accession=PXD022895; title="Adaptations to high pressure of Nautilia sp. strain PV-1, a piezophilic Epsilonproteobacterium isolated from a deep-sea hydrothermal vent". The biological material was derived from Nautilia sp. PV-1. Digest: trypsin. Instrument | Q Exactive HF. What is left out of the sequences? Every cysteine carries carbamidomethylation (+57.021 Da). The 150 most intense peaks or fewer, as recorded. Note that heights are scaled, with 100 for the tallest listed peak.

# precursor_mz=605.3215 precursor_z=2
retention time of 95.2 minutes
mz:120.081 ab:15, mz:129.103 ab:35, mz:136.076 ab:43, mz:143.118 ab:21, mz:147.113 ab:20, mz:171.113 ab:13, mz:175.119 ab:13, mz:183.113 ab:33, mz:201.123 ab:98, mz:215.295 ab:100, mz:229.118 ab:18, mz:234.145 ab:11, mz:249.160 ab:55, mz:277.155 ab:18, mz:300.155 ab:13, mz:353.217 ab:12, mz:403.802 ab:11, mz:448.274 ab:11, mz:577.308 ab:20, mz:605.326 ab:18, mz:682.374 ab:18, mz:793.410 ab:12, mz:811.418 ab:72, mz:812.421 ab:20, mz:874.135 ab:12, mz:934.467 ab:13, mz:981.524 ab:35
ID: EVAVESFTLSK
Confidence: 99%
Modifications: none | Chemical formula: C54H88N12O19 | Theoretical neutral mass: 1208.6289 Da | Mass error: -0.3 ppm | Intensity explained: 54% | Bonds covered: 7 of 10 | From protein: Aspartate amino transferase (NAMH_0469, B9L8C9)
Annotation:
ion	m/z
Imm-F	120.081
y1-H2O	129.103
int. VA-CO	143.118
y1	147.113
int. VA	171.113
a2	201.123
b2	229.118
y2	234.145
b3	300.155
y4	448.274
y6	682.374
y7-H2O	793.410
y7	811.418
y7 M+1	812.421
y9	981.524